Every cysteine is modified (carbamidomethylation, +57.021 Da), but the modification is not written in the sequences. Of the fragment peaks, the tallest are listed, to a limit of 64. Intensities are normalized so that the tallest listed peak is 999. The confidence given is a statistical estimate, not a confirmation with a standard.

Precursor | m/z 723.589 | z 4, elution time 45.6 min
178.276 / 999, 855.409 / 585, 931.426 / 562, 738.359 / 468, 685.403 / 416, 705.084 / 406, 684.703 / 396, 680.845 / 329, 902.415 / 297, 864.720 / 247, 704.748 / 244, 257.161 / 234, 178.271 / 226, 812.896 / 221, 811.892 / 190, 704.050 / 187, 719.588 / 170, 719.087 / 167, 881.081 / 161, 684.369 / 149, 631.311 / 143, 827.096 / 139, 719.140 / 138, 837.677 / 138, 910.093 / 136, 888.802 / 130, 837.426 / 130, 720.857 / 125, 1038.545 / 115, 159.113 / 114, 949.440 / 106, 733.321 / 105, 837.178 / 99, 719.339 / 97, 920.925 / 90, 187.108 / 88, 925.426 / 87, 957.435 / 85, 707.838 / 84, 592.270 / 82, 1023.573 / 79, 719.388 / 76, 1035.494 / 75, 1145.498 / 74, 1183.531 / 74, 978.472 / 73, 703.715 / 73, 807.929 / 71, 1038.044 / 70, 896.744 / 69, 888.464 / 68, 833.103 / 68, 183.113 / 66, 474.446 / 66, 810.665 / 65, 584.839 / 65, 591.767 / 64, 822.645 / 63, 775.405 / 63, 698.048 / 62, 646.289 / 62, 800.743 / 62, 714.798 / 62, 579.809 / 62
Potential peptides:
1. VSLFRDEMGM[Oxidation]SFDVGTRETGQDLER: 85%
2. VSLFRDEM[Oxidation]GMSFDVGTRETGQDLER: 5%
Localization is not certain.
Modifications: oxidation on M10
Molecular formula: C120H191N35O44S2
Theoretical neutral mass: 2890.3226 Da
Cleavages seen: 10 of 24
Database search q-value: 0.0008
Taxon: Saccharomyces cerevisiae
Residues whose order the peaks leave open: F4-M8, G15-R25
Peak identities (first sequence): 631.311 (y11^2+) | 680.845 (y12^2+) | 738.359 (y13^2+) | 811.892 (y14^2+) | 855.409 (y15^2+) | 957.435 (y17^2+) | 864.720 (y22^3+) | 902.415 (y23^3+) | 931.426 (y24^3+) | 187.108 (b2) | 978.472 (b8) | 1035.494 (b9) | 591.767 (b10^2+) | 159.113 (a2) | 719.087 (precursor-H2O^4+) | 719.339 (precursor-NH3^4+) | 592.270 (b10^2+ iso1) | 719.588 (precursor-NH3^4+ iso1)

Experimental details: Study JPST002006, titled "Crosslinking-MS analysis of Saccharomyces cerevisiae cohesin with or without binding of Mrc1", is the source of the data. The sample originates from Saccharomyces cerevisiae. Sample details: material: purified proteins (cohesin, Tof1-Csm3, Chl1); treatment: with Mrc1; extract: size exclusion chromatography crosslink enrichment; fraction: SEC fraction 7. Digestion: trypsin. MS/MS acquired on Orbitrap Fusion Lumos.